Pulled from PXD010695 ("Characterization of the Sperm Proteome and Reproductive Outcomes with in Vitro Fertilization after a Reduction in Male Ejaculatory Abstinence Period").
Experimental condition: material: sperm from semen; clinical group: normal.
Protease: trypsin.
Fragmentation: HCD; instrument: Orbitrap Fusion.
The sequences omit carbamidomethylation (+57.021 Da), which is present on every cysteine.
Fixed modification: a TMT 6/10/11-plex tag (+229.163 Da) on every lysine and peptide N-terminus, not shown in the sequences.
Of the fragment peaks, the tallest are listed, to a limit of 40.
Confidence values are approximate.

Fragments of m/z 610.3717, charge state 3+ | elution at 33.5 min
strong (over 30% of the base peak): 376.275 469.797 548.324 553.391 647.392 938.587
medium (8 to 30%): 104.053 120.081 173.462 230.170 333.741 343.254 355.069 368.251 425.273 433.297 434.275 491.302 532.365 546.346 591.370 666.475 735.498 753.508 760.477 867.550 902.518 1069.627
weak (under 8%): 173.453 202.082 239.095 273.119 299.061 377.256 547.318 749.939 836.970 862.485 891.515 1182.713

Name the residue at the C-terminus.
K, lysine.

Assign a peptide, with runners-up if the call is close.
IPIISNAMLVGDK
Chance of being right: 0.99

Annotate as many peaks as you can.
548.324 y3, 647.392 y4, 553.391 b3, 938.587 b7, 376.275 y1, 666.475 b4, 760.477 y5, 1069.627 b8, 230.170 tag ion, 491.302 y2, 867.550 b6, 343.254 b1, 735.498 b5-H2O, 753.508 b5, 104.053 imm M, 202.082 internal-SN, 891.515 y6, 273.119 internal-SNA, 1182.713 b9

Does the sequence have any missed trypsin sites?
None were missed.